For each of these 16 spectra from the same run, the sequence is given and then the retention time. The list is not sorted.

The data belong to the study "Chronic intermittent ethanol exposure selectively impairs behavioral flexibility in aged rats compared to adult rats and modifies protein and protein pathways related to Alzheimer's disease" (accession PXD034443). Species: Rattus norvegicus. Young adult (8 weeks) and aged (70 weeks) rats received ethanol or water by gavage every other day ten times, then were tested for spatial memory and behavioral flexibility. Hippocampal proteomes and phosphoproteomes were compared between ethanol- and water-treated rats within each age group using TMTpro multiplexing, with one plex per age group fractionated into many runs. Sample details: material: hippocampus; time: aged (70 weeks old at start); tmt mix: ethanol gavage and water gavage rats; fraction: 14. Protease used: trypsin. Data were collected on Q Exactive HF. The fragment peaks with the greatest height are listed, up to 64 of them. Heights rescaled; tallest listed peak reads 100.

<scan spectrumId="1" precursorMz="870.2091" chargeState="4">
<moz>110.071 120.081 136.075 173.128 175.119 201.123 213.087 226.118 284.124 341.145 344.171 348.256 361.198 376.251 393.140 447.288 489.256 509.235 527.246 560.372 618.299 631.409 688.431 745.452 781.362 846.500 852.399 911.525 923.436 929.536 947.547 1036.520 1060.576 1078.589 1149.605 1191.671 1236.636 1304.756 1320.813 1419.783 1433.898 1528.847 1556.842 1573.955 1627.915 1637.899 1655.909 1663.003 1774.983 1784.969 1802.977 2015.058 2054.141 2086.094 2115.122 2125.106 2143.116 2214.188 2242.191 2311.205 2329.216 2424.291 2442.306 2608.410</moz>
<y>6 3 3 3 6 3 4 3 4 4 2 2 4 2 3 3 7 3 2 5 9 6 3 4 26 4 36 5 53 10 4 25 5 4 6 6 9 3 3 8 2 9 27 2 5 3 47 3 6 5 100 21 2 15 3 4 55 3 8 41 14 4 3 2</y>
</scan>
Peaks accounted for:
imm H: 110.071
imm F: 120.081
imm Y: 136.075
int(SL-CO): 173.128
y1: 175.119
int(SL): 201.123
int(PD): 213.087
int(PDA): 284.124
int(PDAG): 341.145
y2-NH3: 344.171
a1: 348.256
y2: 361.198
b1: 376.251
b2: 447.288
y3: 489.256
int(PDAGVS): 527.246
b3: 560.372
y4: 618.299
b4: 631.409
b5: 688.431
b6: 745.452
y5: 781.362
b7: 846.500
y6: 852.399
y7: 923.436
b8-H2O: 929.536
b8: 947.547
y8: 1036.520
b9-H2O: 1060.576
b9: 1078.589
y9: 1149.605
b10: 1191.671
y10: 1236.636
b11: 1304.756
b12: 1419.783
a13: 1528.847
b13: 1556.842
a14: 1627.915
b14-H2O: 1637.899
b14: 1655.909
a15: 1774.983
b15-H2O: 1784.969
b15: 1802.977
b17: 2015.058
b18: 2086.094
a19: 2115.122
b19-H2O: 2125.106
b19: 2143.116
a20: 2214.188
b20: 2242.191
b21-H2O: 2311.205
b21: 2329.216
b22-H2O: 2424.291
b22: 2442.306
b24-H2O: 2608.410
Best hit: (tmtpro)-AALAGGTTMILDHVFPDAGVSLLAAYEQWR
ID confidence: 99%
RT: 104.4 min

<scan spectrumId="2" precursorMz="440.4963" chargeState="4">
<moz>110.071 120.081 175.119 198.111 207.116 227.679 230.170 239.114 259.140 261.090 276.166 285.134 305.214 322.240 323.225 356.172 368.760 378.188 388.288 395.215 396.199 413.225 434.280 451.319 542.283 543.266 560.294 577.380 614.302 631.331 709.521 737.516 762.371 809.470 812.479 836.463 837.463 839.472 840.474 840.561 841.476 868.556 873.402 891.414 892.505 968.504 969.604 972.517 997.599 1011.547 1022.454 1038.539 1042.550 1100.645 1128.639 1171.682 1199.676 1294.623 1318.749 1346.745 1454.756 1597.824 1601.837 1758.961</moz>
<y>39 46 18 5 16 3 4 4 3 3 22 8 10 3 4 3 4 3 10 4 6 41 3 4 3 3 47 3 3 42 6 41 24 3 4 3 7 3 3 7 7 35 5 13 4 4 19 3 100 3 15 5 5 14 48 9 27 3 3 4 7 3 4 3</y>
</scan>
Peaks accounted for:
imm H: 110.071
imm F: 120.081
y1: 175.119
y3-H2O²⁺: 198.111
y3²⁺: 207.116
int(HT): 239.114
y2-NH3: 259.140
int(ME): 261.090
y2: 276.166
int(FH): 285.134
whole tag: 305.214
int(AFH): 356.172
y3-H2O: 395.215
y3-NH3: 396.199
y3: 413.225
y4-H2O: 542.283
y4-NH3: 543.266
y4: 560.294
y5-NH3: 614.302
y5: 631.331
a1: 709.521
b1: 737.516
y6: 762.371
a2: 840.561
b2: 868.556
y7-H2O: 873.402
y7: 891.414
a3: 969.604
b3: 997.599
y8: 1022.454
a4: 1100.645
b4: 1128.639
a5: 1171.682
b5: 1199.676
a6: 1318.749
b6: 1346.745
precursor: 1758.961
Best hit: (tmtpro)-K(tmtpro)MEMAFHTR
ID confidence: 99%
RT: 37.8 min

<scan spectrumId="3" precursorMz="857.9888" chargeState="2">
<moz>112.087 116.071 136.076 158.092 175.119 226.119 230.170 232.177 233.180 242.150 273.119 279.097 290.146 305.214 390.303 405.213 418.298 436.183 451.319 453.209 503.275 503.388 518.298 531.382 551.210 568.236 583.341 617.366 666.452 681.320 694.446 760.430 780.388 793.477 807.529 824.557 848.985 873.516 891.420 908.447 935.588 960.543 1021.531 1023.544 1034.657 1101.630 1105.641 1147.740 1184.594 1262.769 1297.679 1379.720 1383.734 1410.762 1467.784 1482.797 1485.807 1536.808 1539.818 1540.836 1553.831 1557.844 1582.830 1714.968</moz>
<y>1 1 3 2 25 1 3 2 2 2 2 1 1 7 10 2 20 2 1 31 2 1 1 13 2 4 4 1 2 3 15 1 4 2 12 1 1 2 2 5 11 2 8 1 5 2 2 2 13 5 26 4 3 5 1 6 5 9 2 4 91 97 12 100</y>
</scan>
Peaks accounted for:
imm R-NH3: 112.087
imm Y: 136.076
y1-NH3: 158.092
y1: 175.119
y2-NH3: 273.119
y2: 290.146
whole tag: 305.214
a1: 390.303
int(YLQ): 405.213
b1: 418.298
y3-NH3: 436.183
y3: 453.209
a2: 503.388
int(LYLQ): 518.298
b2: 531.382
y4-NH3: 551.210
y4: 568.236
a3: 666.452
y5: 681.320
b3: 694.446
y6: 780.388
b4: 807.529
precursor-H2O²⁺: 848.985
y7-NH3: 891.420
y7: 908.447
b5: 935.588
y8: 1021.531
b6: 1034.657
b7: 1147.740
y9: 1184.594
b8: 1262.769
y10: 1297.679
precursor: 1714.968
Best hit: (tmtpro)-ILYLQVLDYDR
ID confidence: 99%
RT: 93.8 min

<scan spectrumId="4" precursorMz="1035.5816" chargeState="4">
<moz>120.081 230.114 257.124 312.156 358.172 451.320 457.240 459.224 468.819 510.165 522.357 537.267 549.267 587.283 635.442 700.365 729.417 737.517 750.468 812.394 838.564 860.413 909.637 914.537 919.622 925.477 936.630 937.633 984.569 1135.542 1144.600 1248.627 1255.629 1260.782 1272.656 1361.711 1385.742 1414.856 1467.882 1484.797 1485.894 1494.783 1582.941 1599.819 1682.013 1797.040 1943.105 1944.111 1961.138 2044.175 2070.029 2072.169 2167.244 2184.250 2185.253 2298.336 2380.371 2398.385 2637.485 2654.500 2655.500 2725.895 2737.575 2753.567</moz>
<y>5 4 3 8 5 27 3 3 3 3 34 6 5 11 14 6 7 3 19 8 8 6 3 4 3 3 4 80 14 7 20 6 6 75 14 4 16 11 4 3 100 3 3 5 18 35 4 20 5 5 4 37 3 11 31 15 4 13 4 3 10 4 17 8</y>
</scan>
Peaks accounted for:
imm F: 120.081
int(TQ): 230.114
int(QQ): 257.124
int(PVD): 312.156
int(TQQ): 358.172
y1: 451.320
int(TQQV): 457.240
int(PVDF): 459.224
int(C(cam)AYD): 510.165
y2: 522.357
int(PGAPVD): 537.267
int(PPEPGA): 549.267
int(PVDFQ): 587.283
y3: 635.442
int(PVDFQL): 700.365
b1: 737.517
y4: 750.468
b2: 838.564
a3: 909.637
b3-H2O: 919.622
b3: 937.633
y6: 984.569
y7: 1144.600
y8-NH3: 1255.629
b6: 1260.782
y8: 1272.656
y9: 1385.742
b8: 1414.856
b9-H2O: 1467.882
b9: 1485.894
b10: 1582.941
b11: 1682.013
b12: 1797.040
b13: 1944.111
a14: 2044.175
b14: 2072.169
b15-H2O: 2167.244
b15: 2185.253
b16: 2298.336
b19-H2O: 2637.485
b19: 2655.500
Best hit: (tmtpro)-K(tmtpro)TVPPEPGAPVDFQLLTQQVIQC(cam)AYDIAK(tmtpro)
ID confidence: 99%
RT: 103.3 min

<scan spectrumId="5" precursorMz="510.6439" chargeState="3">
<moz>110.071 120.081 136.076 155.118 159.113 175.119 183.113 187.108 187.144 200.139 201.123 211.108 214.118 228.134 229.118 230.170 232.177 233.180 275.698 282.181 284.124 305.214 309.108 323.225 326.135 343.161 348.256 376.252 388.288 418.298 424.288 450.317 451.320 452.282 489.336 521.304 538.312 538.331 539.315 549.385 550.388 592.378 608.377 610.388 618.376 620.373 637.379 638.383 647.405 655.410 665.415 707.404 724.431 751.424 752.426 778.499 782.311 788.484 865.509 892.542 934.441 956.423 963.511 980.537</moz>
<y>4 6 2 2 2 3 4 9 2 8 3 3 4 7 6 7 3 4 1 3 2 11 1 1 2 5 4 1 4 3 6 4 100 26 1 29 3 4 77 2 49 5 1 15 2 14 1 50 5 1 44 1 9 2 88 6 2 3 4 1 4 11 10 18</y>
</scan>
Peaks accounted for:
imm F: 120.081
int(SV-CO): 159.113
int(SV): 187.108
int(NL-CO): 200.139
int(LD-CO): 201.123
int(VN): 214.118
int(NL): 228.134
int(LD): 229.118
y2²⁺: 275.698
whole tag: 305.214
int(NLD): 343.161
a1: 424.288
y1: 451.320
b1: 452.282
b2-H2O: 521.304
b2: 539.315
y2: 550.388
a3: 610.388
b3-H2O: 620.373
b3: 638.383
y3-H2O: 647.405
y3: 665.415
a4: 724.431
b4: 752.426
y4: 778.499
b5: 865.509
y5: 892.542
b6-NH3: 963.511
b6: 980.537
Best hit: (tmtpro)-FSVNLDVK(tmtpro)
ID confidence: 99%
RT: 75.3 min

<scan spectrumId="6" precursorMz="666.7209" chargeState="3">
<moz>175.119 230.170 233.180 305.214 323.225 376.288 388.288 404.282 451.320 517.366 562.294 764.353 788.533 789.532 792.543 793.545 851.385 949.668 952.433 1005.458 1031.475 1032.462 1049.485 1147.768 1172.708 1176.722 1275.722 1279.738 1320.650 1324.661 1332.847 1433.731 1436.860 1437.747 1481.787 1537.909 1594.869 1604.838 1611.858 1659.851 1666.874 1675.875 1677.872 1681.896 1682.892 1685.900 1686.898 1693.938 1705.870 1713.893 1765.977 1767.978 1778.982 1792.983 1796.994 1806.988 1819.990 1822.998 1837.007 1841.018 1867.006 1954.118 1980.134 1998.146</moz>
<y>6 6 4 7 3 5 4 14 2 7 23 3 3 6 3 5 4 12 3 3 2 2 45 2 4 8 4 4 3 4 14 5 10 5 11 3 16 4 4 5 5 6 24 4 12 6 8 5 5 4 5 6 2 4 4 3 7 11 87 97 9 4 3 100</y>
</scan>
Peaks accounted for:
y1: 175.119
whole tag: 305.214
a1: 376.288
b1: 404.282
b2: 517.366
y5: 562.294
y7: 764.353
y8: 851.385
b3: 949.668
y9: 952.433
y10-H2O: 1031.475
y10-NH3: 1032.462
y10: 1049.485
b5: 1147.768
b8: 1436.860
y11: 1481.787
b9: 1537.909
y12: 1594.869
precursor: 1998.146
Best hit: (tmtpro)-VIK(tmtpro)PTSSDTTQGR
ID confidence: 99%
RT: 35.2 min

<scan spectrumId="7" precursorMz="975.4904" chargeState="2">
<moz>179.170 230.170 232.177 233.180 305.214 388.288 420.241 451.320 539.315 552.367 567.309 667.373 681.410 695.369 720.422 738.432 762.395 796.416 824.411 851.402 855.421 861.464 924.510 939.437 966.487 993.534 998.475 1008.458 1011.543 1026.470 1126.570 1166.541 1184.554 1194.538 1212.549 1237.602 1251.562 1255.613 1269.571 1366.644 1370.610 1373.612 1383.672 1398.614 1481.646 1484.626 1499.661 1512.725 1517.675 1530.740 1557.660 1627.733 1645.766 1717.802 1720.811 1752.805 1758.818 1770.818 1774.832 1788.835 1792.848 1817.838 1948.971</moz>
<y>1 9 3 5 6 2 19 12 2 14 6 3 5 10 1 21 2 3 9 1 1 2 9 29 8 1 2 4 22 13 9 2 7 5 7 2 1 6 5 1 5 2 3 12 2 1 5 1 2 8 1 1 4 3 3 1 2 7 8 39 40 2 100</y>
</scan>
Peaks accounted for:
whole tag: 305.214
b1: 420.241
y1: 451.320
a2: 539.315
y2: 552.367
b2: 567.309
a3: 667.373
y3: 681.410
b3: 695.369
y4-H2O: 720.422
y4: 738.432
a4: 796.416
b4: 824.411
y5: 924.510
b5: 939.437
precursor-H2O²⁺: 966.487
y6-H2O: 993.534
a6: 998.475
b6-H2O: 1008.458
y6: 1011.543
b6: 1026.470
y7: 1126.570
a7: 1184.554
b7-H2O: 1194.538
b7: 1212.549
y8-H2O: 1237.602
b8-H2O: 1251.562
y8: 1255.613
b8: 1269.571
y9-NH3: 1366.644
a9: 1370.610
y9: 1383.672
b9: 1398.614
b10-H2O: 1481.646
b10: 1499.661
y10-H2O: 1512.725
y10: 1530.740
Best hit: (tmtpro)-DFQEDSWGETK(tmtpro)
ID confidence: 99%
RT: 59.6 min

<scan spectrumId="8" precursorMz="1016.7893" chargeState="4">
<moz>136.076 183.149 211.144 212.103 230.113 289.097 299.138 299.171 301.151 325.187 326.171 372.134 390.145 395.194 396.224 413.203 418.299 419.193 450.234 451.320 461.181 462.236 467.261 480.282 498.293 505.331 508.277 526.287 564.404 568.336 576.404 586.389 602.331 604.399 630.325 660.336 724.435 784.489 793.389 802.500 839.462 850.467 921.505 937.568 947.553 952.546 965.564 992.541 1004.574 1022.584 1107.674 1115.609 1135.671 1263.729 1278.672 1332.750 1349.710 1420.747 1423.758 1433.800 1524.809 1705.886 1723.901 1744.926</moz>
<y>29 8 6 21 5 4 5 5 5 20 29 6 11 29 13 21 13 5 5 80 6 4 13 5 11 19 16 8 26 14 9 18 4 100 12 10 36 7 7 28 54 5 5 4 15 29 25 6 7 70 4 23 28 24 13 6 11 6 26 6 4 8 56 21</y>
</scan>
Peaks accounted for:
imm Y: 136.076
int(PL-CO): 183.149
int(PL): 211.144
int(PN): 212.103
int(TQ): 230.113
int(QC(cam)): 289.097
int(GLQ): 299.171
int(TQA): 301.151
int(IPN): 325.187
int(PLD): 326.171
int(QC(cam)T-H2O): 372.134
int(QC(cam)T): 390.145
int(PNLA): 396.224
int(PLDS): 413.203
b1: 418.299
int(PTYG): 419.193
y1: 451.320
int(C(cam)TQA): 461.181
int(YGLQ): 462.236
int(PNLAA): 467.261
b2: 505.331
int(PLDSI): 526.287
y2: 564.404
a3: 576.404
b3-H2O: 586.389
b3: 604.399
int(PNLAAY): 630.325
int(PTYGLQ): 660.336
y3: 724.435
b5-H2O: 784.489
b5: 802.500
y4: 839.462
a6: 937.568
b6-H2O: 947.553
y5: 952.546
b6: 965.564
b7-H2O: 1004.574
b7: 1022.584
a8: 1107.674
y6: 1115.609
b8: 1135.671
b9: 1263.729
y7: 1278.672
y8: 1349.710
y9: 1420.747
b10: 1423.758
b11: 1524.809
b13-H2O: 1705.886
b13: 1723.901
y12: 1744.926
Best hit: (tmtpro)-LSVPTYGLQC(cam)TQAAPLDSIPNLAAYYIDC(cam)IK(tmtpro)
ID confidence: 99%
RT: 105.6 min

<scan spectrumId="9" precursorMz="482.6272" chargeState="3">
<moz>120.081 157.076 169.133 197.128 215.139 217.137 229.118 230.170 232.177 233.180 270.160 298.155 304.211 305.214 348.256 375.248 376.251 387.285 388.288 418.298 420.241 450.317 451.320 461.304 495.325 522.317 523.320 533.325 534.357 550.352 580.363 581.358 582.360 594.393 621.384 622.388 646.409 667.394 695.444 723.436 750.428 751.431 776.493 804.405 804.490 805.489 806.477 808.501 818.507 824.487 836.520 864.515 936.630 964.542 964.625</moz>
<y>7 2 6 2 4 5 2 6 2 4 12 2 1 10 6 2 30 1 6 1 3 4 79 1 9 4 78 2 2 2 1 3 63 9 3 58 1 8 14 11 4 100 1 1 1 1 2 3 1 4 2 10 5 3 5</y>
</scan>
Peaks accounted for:
imm F: 120.081
int(VE): 229.118
whole tag: 305.214
a1: 348.256
b1: 376.251
y1: 451.320
a2: 495.325
b2: 523.320
y2: 582.360
a3: 594.393
b3: 622.388
y3: 695.444
precursor²⁺: 723.436
b4: 751.431
y4-H2O: 806.477
y4: 824.487
a5: 836.520
b5: 864.515
Best hit: (tmtpro)-AFVELMK(tmtpro)
ID confidence: 99%
RT: 78.1 min

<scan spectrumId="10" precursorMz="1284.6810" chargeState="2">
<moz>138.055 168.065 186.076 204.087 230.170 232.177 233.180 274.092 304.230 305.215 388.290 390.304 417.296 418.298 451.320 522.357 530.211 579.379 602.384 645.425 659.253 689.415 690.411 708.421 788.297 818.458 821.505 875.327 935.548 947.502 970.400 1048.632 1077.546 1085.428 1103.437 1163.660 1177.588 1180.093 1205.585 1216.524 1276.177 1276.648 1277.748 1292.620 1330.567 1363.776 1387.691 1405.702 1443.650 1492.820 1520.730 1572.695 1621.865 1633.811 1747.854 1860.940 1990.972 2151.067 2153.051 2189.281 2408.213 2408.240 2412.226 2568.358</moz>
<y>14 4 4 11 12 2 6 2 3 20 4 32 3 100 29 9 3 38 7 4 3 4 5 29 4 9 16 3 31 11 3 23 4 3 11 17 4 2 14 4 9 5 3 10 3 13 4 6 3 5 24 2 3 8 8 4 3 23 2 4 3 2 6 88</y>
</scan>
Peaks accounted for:
whole tag: 305.215
a1: 390.304
b1: 418.298
y1: 451.320
y2: 522.357
int(PSSEE): 530.211
y3: 579.379
b3: 602.384
int(PSSEEE): 659.253
b4: 689.415
y4-H2O: 690.411
y4: 708.421
b5: 818.458
y5: 821.505
y6: 935.548
b6: 947.502
y7: 1048.632
y8: 1163.660
a8: 1177.588
b8: 1205.585
precursor-NH3²⁺: 1276.177
b9: 1292.620
y10: 1363.776
b10-H2O: 1387.691
b10: 1405.702
y11: 1492.820
b11: 1520.730
y12: 1621.865
b12: 1633.811
b13: 1747.854
b14: 1860.940
y17: 2151.067
precursor: 2568.358
Best hit: (tmtpro)-LPSSEEEESLDINIEGAK(tmtpro)
ID confidence: 99%
RT: 80.0 min

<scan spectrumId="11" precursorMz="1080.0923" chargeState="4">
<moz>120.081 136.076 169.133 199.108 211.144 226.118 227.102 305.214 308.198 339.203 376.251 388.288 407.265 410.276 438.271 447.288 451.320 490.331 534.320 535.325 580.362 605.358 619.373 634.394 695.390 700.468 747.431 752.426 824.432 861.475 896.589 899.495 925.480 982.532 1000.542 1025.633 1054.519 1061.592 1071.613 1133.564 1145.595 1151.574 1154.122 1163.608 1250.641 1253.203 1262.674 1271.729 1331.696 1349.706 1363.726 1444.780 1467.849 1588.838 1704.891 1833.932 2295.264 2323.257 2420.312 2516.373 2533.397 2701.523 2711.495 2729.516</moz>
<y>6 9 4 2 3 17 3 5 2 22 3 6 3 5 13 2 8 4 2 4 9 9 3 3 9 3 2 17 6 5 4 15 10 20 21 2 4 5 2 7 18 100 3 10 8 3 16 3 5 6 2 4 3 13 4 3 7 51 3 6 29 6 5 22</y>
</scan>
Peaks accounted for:
imm F: 120.081
imm Y: 136.076
int(PE-CO): 199.108
int(PL): 211.144
int(PQ): 226.118
int(PE): 227.102
whole tag: 305.214
int(PLP): 308.198
int(PQL): 339.203
b1: 376.251
int(PLPV): 407.265
int(VPQL): 438.271
b2: 447.288
y1: 451.320
int(GK(tmtpro)): 490.331
b3: 534.320
int(PVPQL): 535.325
y2: 580.362
b4: 605.358
int(EGK(tmtpro)): 619.373
int(PVPQLV): 634.394
y3: 695.390
int(GK(tmtpro)PL): 700.468
int(QEGK(tmtpro)): 747.431
b5: 752.426
y4: 824.432
b6: 899.495
y5: 925.480
b7-H2O: 982.532
b7: 1000.542
y6: 1054.519
y7-H2O: 1133.564
b8-H2O: 1145.595
y7: 1151.574
b8: 1163.608
y8: 1250.641
b9: 1262.674
b10-H2O: 1331.696
b10: 1349.706
y9: 1363.726
b11-H2O: 1444.780
y11: 1588.838
b13: 1704.891
b14: 1833.932
a16: 2295.264
b16: 2323.257
b17: 2420.312
b18-NH3: 2516.373
b18: 2533.397
a20: 2701.523
b20-H2O: 2711.495
b20: 2729.516
Best hit: (tmtpro)-AASAFFTYVSLNQEGK(tmtpro)PLPVPQLVPETEDEK(tmtpro)
ID confidence: 99%
RT: 96.4 min

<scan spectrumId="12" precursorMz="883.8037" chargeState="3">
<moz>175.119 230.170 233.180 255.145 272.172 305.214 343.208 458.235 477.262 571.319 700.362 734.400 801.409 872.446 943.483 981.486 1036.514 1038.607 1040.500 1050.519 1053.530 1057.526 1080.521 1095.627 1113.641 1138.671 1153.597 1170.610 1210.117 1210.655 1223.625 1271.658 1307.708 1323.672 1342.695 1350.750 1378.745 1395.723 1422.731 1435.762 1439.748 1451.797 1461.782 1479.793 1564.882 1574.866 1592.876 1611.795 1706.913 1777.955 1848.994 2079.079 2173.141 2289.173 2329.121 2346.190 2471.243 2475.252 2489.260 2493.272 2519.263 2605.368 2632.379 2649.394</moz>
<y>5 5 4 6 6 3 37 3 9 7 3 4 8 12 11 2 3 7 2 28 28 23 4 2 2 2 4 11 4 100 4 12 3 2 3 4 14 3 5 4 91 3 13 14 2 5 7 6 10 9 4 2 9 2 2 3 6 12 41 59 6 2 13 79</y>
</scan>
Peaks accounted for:
y1: 175.119
y2-NH3: 255.145
y2: 272.172
whole tag: 305.214
y3: 343.208
y4: 458.235
b2: 477.262
y5: 571.319
y6: 700.362
int(DK(tmtpro)EG): 734.400
y7: 801.409
y8: 872.446
y9: 943.483
b4: 1038.607
y10-NH3: 1040.500
y10: 1057.526
b5: 1095.627
y11: 1170.610
b6: 1210.655
y12: 1271.658
b7: 1307.708
y13: 1342.695
a8: 1350.750
b8: 1378.745
y14-NH3: 1422.731
y14: 1439.748
a9: 1451.797
b9-H2O: 1461.782
b9: 1479.793
a10: 1564.882
b10-H2O: 1574.866
b10: 1592.876
y16: 1611.795
b11: 1706.913
b12: 1777.955
b13: 1848.994
b15: 2079.079
y18: 2173.141
b17-H2O: 2289.173
precursor: 2649.394
Best hit: (tmtpro)-GDK(tmtpro)EGDPATINAATEIDAPR
ID confidence: 99%
RT: 52.3 min

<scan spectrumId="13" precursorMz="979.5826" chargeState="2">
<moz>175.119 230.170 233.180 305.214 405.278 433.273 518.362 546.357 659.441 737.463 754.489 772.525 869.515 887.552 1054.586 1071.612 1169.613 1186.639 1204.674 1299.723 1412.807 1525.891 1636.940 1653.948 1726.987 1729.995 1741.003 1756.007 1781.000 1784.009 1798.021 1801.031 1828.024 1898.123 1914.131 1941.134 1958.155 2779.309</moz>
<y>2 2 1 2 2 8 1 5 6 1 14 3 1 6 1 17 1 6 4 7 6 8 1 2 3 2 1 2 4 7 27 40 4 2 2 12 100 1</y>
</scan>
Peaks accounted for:
y1: 175.119
whole tag: 305.214
a1: 405.278
b1: 433.273
a2: 518.362
b2: 546.357
b3: 659.441
y3-NH3: 737.463
y3: 754.489
b4: 772.525
y4: 869.515
b5: 887.552
y6-NH3: 1054.586
y6: 1071.612
y7-NH3: 1169.613
y7: 1186.639
b8: 1204.674
y8: 1299.723
y9: 1412.807
y10: 1525.891
precursor: 1958.155
Best hit: (tmtpro)-QLLLDTTDK(tmtpro)FR
ID confidence: 99%
RT: 69.3 min

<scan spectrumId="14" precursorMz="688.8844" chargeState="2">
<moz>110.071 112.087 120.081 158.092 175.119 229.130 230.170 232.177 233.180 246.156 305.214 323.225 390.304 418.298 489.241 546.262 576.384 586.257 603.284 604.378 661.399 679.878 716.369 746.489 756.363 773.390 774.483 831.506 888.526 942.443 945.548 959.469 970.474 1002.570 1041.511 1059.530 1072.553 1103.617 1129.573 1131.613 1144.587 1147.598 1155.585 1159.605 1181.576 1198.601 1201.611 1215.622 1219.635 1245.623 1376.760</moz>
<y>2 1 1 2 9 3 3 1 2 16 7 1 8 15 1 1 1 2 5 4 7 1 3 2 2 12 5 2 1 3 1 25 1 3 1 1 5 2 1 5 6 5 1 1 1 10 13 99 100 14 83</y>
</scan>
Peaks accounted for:
imm R-NH3: 112.087
y1-NH3: 158.092
y1: 175.119
y2-NH3: 229.130
y2: 246.156
whole tag: 305.214
a1: 390.304
b1: 418.298
y5: 489.241
y6: 546.262
a2: 576.384
y7-NH3: 586.257
y7: 603.284
b2: 604.378
b3: 661.399
precursor-H2O²⁺: 679.878
y8: 716.369
a4: 746.489
y9-NH3: 756.363
y9: 773.390
b4: 774.483
b5: 831.506
b6: 888.526
y10-NH3: 942.443
b7: 945.548
y10: 959.469
b8: 1002.570
a9: 1103.617
b9: 1131.613
precursor: 1376.760
Best hit: (tmtpro)-LWGLGGGGEAR
ID confidence: 99%
RT: 65.4 min

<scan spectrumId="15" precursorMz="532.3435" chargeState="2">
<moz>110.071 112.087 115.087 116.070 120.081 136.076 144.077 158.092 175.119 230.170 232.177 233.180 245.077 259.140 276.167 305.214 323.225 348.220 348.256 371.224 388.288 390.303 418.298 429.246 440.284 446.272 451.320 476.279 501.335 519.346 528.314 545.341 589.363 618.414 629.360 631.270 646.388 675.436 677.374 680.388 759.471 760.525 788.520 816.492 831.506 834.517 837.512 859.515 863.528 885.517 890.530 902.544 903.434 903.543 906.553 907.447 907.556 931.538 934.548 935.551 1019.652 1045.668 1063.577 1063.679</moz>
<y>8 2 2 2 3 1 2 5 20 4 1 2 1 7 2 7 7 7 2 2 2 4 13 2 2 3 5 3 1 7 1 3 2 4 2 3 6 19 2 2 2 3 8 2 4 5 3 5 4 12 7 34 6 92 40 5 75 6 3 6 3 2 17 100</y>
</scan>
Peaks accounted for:
imm R-NH3: 112.087
y1-NH3: 158.092
y1: 175.119
y2-NH3: 259.140
y2: 276.167
whole tag: 305.214
a1: 390.303
b1: 418.298
y4-NH3: 429.246
y4: 446.272
b2-H2O: 501.335
b2: 519.346
y5-NH3: 528.314
y5: 545.341
b3: 618.414
y6-NH3: 629.360
y6: 646.388
b4: 675.436
a5: 760.525
b5: 788.520
precursor: 1063.679
Best hit: (tmtpro)-LTVGLTR
ID confidence: 99%
RT: 54.0 min

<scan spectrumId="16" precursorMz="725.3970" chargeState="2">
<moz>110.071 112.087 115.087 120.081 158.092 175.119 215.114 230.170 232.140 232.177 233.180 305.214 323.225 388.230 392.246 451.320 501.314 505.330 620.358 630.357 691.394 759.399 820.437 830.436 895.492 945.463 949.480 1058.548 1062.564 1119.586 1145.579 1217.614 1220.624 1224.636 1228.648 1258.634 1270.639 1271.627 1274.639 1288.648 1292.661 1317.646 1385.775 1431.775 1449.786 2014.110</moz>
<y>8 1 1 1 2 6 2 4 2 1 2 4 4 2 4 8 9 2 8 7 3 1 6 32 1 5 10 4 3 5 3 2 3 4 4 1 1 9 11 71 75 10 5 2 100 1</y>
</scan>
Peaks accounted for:
imm R-NH3: 112.087
y1-NH3: 158.092
y1: 175.119
y2-NH3: 215.114
y2: 232.140
whole tag: 305.214
y4: 388.230
b1: 392.246
y5: 501.314
b2: 505.330
b3: 620.358
y6: 630.357
b4: 691.394
y7: 759.399
b5: 820.437
y8: 830.436
y9: 945.463
b6: 949.480
y10: 1058.548
b7: 1062.564
b8: 1119.586
precursor: 1449.786
Best hit: (tmtpro)-SIDAEELGVGR
ID confidence: 99%
RT: 55.7 min